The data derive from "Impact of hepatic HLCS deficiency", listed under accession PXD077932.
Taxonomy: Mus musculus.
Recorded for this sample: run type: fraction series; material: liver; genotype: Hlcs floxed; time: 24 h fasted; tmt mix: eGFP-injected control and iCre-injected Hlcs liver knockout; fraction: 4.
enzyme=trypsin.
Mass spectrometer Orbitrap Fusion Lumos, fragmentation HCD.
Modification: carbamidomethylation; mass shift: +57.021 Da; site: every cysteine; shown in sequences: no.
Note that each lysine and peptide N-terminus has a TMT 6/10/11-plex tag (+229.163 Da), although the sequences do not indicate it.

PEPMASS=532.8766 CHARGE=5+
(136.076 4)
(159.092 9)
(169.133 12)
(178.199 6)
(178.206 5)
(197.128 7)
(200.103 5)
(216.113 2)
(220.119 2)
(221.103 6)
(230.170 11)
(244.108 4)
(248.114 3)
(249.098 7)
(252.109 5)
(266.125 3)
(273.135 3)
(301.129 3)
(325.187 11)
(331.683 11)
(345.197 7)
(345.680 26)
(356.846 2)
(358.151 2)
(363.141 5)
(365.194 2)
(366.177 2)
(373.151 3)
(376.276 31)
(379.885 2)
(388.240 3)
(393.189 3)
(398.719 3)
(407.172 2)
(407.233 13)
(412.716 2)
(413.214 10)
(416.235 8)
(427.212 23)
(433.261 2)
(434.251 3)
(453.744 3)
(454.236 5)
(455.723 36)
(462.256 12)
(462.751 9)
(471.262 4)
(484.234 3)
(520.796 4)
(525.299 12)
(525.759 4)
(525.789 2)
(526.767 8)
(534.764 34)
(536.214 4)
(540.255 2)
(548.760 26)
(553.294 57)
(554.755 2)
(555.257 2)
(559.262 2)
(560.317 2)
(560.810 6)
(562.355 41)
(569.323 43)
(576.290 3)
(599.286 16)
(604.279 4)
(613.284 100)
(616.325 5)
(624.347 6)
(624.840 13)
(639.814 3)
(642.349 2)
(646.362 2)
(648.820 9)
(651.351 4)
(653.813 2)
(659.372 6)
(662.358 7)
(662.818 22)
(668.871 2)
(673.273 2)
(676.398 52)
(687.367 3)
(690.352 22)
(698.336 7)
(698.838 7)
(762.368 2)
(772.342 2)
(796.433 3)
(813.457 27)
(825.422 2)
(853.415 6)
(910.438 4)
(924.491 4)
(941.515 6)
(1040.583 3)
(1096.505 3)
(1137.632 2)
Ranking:
1) DAHHYGWEVAQPVQHNWK - 99%
Calculated mass: 2659.3450 Da | Protein match: Thioredoxin reductase 2, mitochondrial (Txnrd2, Q9JLT4) | Location: 109-126 | Observed mass: 2659.347 Da | Stretches of unproven order: none
Labelled peaks: 613.284 -> b8++, 553.294 -> b3, 676.398 -> y3, 569.323 -> y7++, 562.355 -> y2, 455.723 -> b6++, 376.276 -> y1, 813.457 -> y4, 548.760 -> b7++, 345.680 -> b4++, 427.212 -> b5++, 690.352 -> b4, 662.818 -> b9++, 624.840 -> y8-NH3++, 407.233 -> y4++, 169.133 -> int PV-CO, 525.299 -> a3, 230.170 -> intact tag, 325.187 -> int QPV, 462.751 -> y5-NH3++, 159.092 -> immonium W, 416.235 -> b2, 662.358 -> a4, 698.838 -> b10++ isotope, 345.197 -> b1, 698.336 -> b10++, 197.128 -> int PV, 941.515 -> y5, 853.415 -> b5, 659.372 -> y3-NH3, 560.810 -> y7-NH3++, 252.109 -> int HN, 200.103 -> int AQ, 910.438 -> b6, 924.491 -> y5-NH3, 471.262 -> y5++, 244.108 -> int GW, 520.796 -> y6++, 136.076 -> immonium Y, 604.279 -> b8-H2O++, 536.214 -> int YGWE, 576.290 -> int PVQHN, 273.135 -> int HY-CO, 301.129 -> int HY, 1040.583 -> y6, 398.719 -> y4-NH3++, 796.433 -> y4-NH3, 373.151 -> int GWE, 388.240 -> a2, 266.125 -> int QH, 366.177 -> b7+++, 407.172 -> int YGW, 825.422 -> a5, 668.871 -> y9++, 653.813 -> b9-H2O++, 1137.632 -> y7, 216.113 -> int GW-CO, 762.368 -> b11++, 379.885 -> y7+++, 365.194 -> int VQH, 358.151 -> int HYG